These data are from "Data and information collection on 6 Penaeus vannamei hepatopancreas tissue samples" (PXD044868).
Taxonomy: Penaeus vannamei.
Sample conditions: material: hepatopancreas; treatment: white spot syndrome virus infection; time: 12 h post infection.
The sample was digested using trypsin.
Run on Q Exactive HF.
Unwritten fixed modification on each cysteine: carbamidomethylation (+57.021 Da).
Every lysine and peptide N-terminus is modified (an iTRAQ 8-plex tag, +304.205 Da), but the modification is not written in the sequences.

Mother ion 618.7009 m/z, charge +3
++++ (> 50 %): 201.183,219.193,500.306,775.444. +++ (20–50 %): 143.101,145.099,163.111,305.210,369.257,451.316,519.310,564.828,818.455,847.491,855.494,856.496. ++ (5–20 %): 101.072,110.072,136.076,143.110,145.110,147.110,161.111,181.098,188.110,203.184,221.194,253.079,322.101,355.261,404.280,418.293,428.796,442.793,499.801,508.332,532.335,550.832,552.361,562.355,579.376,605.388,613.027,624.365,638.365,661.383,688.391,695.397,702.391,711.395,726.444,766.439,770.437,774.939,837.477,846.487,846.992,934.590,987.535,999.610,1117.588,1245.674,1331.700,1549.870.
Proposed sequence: KFDEFQK
Conf.: 0.99
Lower-ranked matches: -
Mods: only the fixed ones | Molecular formula: C65[13C]21H136N19[15N]3O22 | Calculated monoisotopic mass: 1853.0815 Da | Precursor mass error: -0.3 ppm | Intensity explained: 31% | Precursor neutral mass: 1853.081 Da | Order not fixed by the main ion series: none
Fragment ions: 451.32 (y1); 579.38 (y2); 726.44 (y3); 855.49 (y4); 1117.59 (y6); 369.26 (b1^2); 442.79 (b2^2); 999.61 (b3); 500.31 (b3^2); 564.83 (b4^2); 638.37 (b5^2); 702.39 (b6^2); 562.36 (y2-NH3); 837.48 (y4-H2O); 613.03 (precursor-NH3^3); 101.07 (imm(Q)); 305.21 (intact tag)